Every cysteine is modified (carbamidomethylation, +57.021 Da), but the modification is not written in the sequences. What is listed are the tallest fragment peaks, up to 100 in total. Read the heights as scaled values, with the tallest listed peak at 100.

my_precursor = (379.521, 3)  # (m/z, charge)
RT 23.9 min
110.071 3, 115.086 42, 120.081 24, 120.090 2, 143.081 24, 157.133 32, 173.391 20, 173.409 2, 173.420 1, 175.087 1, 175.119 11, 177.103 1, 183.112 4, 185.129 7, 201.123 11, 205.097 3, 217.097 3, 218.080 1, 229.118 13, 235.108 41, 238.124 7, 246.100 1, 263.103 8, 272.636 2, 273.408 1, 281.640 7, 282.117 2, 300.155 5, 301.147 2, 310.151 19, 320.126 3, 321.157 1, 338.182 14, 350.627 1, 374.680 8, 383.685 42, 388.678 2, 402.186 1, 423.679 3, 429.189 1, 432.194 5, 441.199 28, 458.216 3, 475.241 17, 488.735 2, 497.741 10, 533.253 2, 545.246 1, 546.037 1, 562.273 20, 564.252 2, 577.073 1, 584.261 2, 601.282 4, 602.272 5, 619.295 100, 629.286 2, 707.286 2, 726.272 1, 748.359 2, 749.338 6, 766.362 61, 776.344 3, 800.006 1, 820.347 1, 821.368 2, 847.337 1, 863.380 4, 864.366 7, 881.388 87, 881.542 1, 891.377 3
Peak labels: 175.119 = y1; 338.182 = y2; 475.241 = y3; 238.124 = y3 2+; 562.273 = y4; 281.640 = y4 2+; 619.295 = y5; 310.151 = y5 2+; 766.362 = y6; 383.685 = y6 2+; 881.388 = y7; 441.199 = y7 2+; 497.741 = y8 2+; 143.081 = b2; 321.157 = y2-NH3; 458.216 = y3-NH3; 545.246 = y4-NH3; 272.636 = y4-H2O 2+; 601.282 = y5-H2O; 602.272 = y5-NH3; 301.147 = y5-H2O 2+; 748.359 = y6-H2O; 749.338 = y6-NH3; 374.680 = y6-H2O 2+; 863.380 = y7-H2O; 864.366 = y7-NH3; 432.194 = y7-H2O 2+; 488.735 = y8-H2O 2+; 115.086 = a2; 157.133 = int(AI-CO); 177.103 = int(FG-CO); 185.129 = int(AI); 201.123 = int(ID-CO); 205.097 = int(FG); 229.118 = int(ID); 235.108 = int(DF-CO); 263.103 = int(DF); 300.155 = int(AID); 320.126 = int(DFG); 429.189 = int(FGSH); 110.071 = H immonium; 120.081 = F immonium
Proposed peptides: {"AAIDFGSHYR": 0.99}
Modifications: none | Molecular formula: C51H73N15O15 | Calculated monoisotopic mass: 1135.5411 Da | Share of listed intensity explained: 91% | Species: Ferrimicrobium acidiphilum | Neutral mass: 1135.541 Da | Order not shown by the fragments: none

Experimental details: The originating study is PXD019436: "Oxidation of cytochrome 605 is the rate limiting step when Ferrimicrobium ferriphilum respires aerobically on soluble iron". The sample analysed here came from Ferrimicrobium acidiphilum DSM 19497. Sample details: run type: fraction series; strain: DSM 19497; material: cells; fraction: basic reverse phase fraction 08. Digest: trypsin. Spectra from Orbitrap Fusion, fragmentation method HCD.